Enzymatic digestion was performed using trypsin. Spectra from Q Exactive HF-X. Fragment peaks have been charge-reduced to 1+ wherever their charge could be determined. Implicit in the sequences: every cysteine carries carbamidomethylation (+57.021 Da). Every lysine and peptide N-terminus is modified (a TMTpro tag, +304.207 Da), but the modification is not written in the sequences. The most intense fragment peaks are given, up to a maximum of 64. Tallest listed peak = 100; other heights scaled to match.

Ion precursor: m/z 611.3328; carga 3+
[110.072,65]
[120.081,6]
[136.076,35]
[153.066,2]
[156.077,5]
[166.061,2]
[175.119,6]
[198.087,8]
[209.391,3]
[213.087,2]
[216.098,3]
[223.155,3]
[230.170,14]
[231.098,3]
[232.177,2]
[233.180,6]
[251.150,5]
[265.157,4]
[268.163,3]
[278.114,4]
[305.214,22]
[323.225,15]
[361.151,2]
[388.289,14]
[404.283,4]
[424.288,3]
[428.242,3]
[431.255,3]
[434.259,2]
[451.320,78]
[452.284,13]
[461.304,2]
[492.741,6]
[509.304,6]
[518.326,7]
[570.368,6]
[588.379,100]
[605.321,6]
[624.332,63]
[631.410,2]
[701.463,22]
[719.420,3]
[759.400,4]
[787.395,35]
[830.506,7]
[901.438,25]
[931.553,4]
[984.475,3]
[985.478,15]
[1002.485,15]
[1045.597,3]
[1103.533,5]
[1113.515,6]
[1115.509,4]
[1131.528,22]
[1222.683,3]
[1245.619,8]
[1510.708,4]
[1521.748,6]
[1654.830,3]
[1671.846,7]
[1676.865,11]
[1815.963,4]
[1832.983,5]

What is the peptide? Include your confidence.
1. FGDYNTELHK - confident, 99%

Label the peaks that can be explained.
110.072 is immonium H, 120.081 is immonium F, 136.076 is immonium Y, 198.087 is internal NT-H2O, 213.087 is internal TE-H2O, 216.098 is internal NT, 223.155 is internal LH-CO, 231.098 is internal TE, 251.150 is internal LH, 278.114 is internal YN, 305.214 is whole tag, 424.288 is a1, 451.320 is y1, 452.284 is b1, 509.304 is b2, 570.368 is y2-H2O, 588.379 is y2, 624.332 is b3, 701.463 is y3, 759.400 is a4, 787.395 is b4, 830.506 is y4, 901.438 is b5, 931.553 is y5, 984.475 is b6-H2O, 1002.485 is b6, 1045.597 is y6, 1103.533 is a7, 1113.515 is b7-H2O, 1131.528 is b7